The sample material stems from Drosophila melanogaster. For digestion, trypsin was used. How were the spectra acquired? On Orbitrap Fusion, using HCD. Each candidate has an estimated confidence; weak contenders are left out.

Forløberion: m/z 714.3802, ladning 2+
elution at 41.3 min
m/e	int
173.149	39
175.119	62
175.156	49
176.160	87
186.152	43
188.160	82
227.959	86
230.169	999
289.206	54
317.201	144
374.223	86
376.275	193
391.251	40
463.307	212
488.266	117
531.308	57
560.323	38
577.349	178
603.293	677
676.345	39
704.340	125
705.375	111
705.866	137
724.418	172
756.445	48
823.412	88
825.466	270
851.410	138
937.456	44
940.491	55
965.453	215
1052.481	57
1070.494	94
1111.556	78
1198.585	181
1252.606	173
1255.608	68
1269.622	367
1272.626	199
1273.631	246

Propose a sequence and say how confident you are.
1) (+229.16)-SGNDTFNSK(+229.16) (confidence 99%)

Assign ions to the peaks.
{"230.169": "whole tag", "289.206": "a1", "317.201": "b1", "374.223": "b2", "376.275": "y1", "463.307": "y2", "488.266": "b3", "560.323": "y3-17", "577.349": "y3", "603.293": "b4", "676.345": "a5", "704.340": "b5", "705.375": "prec-18^2", "705.866": "prec-17^2", "724.418": "y4", "823.412": "a6", "825.466": "y5", "851.410": "b6", "937.456": "a7", "940.491": "y6", "965.453": "b7", "1052.481": "b8", "1111.556": "y8"}

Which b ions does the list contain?
b1, b2, b3, b4, b5, b6, b7 and b8.